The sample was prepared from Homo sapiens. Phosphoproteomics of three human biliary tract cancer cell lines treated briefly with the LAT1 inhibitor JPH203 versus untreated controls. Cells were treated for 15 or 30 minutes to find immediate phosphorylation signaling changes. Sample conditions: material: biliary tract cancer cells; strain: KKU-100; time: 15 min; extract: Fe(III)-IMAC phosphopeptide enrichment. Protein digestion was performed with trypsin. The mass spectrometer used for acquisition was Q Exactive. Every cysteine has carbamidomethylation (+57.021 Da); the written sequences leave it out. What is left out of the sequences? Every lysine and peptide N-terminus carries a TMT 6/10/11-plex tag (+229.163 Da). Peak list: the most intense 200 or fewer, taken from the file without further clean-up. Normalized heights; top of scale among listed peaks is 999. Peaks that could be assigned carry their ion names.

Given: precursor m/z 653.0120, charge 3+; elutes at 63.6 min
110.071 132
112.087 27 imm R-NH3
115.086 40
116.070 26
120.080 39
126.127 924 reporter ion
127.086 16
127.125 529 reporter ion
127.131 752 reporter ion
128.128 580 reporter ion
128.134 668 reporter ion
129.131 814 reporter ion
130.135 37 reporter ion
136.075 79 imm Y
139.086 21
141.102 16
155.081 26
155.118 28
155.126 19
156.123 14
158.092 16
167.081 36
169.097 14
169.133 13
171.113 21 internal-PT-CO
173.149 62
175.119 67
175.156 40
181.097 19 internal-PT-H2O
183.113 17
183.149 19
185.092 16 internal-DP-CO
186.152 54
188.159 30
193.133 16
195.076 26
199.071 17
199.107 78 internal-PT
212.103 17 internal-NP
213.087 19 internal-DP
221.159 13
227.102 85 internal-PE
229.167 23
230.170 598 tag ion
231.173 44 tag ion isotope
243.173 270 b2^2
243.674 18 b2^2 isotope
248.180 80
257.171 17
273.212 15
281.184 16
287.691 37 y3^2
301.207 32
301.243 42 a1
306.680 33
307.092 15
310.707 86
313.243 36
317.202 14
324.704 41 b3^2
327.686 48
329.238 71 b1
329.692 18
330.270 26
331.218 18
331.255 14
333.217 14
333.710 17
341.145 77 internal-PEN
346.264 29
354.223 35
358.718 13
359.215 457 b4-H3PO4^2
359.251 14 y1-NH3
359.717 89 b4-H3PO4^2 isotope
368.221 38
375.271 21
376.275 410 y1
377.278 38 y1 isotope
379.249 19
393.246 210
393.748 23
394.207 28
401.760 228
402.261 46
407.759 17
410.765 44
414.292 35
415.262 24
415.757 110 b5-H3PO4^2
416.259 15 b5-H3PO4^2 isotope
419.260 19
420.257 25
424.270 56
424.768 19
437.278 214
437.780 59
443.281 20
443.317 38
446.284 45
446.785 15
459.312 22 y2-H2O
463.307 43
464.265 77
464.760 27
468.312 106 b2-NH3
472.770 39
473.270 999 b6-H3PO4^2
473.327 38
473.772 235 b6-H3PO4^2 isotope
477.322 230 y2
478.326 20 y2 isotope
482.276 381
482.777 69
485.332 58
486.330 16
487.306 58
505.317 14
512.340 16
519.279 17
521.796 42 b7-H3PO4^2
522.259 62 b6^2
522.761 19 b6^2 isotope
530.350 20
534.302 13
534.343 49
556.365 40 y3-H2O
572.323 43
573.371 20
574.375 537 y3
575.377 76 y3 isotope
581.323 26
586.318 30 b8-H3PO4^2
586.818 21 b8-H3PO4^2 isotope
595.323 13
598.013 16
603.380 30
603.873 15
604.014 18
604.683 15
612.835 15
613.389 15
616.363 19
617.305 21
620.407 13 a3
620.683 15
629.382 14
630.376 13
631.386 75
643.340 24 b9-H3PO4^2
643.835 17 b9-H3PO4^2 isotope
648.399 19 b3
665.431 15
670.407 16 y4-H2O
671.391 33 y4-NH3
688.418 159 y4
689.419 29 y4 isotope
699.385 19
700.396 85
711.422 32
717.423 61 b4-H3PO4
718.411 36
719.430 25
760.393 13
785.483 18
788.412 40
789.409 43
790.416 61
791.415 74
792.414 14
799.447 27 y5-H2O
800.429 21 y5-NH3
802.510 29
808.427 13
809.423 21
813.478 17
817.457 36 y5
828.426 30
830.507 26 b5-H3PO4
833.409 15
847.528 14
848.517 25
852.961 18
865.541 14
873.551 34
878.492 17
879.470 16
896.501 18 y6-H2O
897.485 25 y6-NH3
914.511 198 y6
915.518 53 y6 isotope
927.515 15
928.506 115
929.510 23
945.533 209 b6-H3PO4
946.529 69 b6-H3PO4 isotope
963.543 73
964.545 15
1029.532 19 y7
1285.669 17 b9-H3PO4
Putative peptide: VRYS(+79.97)LDPENPTK, secure
PTMs: phosphorylation on S4; Error: +0.9 ppm; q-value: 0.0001; Organism: Homo sapiens; Neutral mass: 1956.014 Da